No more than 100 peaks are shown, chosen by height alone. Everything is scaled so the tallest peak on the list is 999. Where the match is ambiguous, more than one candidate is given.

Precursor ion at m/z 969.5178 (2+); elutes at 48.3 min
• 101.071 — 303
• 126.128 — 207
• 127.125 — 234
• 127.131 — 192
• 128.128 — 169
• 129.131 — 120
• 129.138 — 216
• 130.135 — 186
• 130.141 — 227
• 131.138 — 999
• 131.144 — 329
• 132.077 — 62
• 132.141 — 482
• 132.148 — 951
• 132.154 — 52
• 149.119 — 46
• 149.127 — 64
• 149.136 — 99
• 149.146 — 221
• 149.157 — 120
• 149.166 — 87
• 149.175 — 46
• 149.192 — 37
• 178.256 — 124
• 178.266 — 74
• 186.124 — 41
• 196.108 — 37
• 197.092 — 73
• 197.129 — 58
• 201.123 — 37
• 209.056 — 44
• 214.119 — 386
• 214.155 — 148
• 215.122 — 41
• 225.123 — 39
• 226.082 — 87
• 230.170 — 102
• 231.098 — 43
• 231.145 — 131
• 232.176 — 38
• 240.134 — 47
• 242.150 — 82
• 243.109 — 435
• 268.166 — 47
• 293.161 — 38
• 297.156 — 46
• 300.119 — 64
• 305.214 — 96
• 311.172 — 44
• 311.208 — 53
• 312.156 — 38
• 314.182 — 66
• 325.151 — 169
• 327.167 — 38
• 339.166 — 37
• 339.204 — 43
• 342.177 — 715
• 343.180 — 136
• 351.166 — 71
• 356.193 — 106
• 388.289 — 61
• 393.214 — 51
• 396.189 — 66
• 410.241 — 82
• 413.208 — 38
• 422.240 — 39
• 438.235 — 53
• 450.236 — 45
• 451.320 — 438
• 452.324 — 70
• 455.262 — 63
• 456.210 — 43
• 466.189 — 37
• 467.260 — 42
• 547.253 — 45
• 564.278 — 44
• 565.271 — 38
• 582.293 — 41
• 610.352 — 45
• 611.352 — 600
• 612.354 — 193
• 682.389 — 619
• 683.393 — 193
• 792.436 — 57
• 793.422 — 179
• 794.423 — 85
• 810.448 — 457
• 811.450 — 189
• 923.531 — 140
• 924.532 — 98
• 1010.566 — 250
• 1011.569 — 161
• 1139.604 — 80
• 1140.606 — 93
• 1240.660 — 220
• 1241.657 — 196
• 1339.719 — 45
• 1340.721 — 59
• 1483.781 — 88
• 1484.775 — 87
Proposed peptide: VNQIGSVTESLQAC[Carbamidomethyl]K[TMTpro]
Conf.: 50%
Other contenders: VNQIGSVTESIQAC[Carbamidomethyl]K[TMTpro] - 50%
Leucine and isoleucine cannot be told apart here.
Fragment matches (best match):
| m/z | ion |
|---|---|
| 101.071 | immonium Q |
| 126.128 | reporter ion |
| 127.125 | reporter ion |
| 127.131 | reporter ion |
| 128.128 | reporter ion |
| 129.131 | reporter ion |
| 129.138 | reporter ion |
| 130.135 | reporter ion |
| 130.141 | reporter ion |
| 131.138 | reporter ion |
| 131.144 | reporter ion |
| 132.141 | reporter ion |
| 132.148 | reporter ion |
| 132.154 | reporter ion |
| 186.124 | a2 |
| 196.108 | b2-H2O |
| 197.092 | b2-NH3 |
| 201.123 | int(VT) |
| 214.119 | b2 |
| 214.155 | int(QI-CO) |
| 215.122 | b2 isotope |
| 231.098 | int(TE) |
| 242.150 | int(QI) |
| 243.109 | int(NQ) |
| 305.214 | whole tag |
| 314.182 | a3 |
| 325.151 | b3-NH3 |
| 342.177 | b3 |
| 343.180 | b3 isotope |
| 356.193 | int(NQI) |
| 438.235 | b4-NH3 |
| 451.320 | y1 |
| 452.324 | y1 isotope |
| 455.262 | b4 |
| 582.293 | b6-NH3 |
| 611.352 | y2 |
| 612.354 | y2 isotope |
| 682.389 | y3 |
| 683.393 | y3 isotope |
| 792.436 | y4-H2O |
| 793.422 | y4-NH3 |
| 794.423 | y4-NH3 isotope |
| 810.448 | y4 |
| 811.450 | y4 isotope |
| 923.531 | y5 |
| 924.532 | y5 isotope |
| 1010.566 | y6 |
| 1011.569 | y6 isotope |
| 1139.604 | y7 |
| 1140.606 | y7 isotope |
| 1240.660 | y8 |
| 1241.657 | y8 isotope |
| 1339.719 | y9 |
| 1340.721 | y9 isotope |
| 1483.781 | y11 |
| 1484.775 | y11 isotope |

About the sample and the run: This one is from Mus musculus. Heart tissue was minced, homogenized and lysed in 9 M urea, 50 mM Tris pH 8 with phosphatase and protease inhibitors. LC-MS/MS was run on an Orbitrap Fusion Lumos. Sample conditions: material: heart. The digest was prepared with trypsin. Spectra were acquired by HCD fragmentation; the instrument was Orbitrap Fusion Lumos.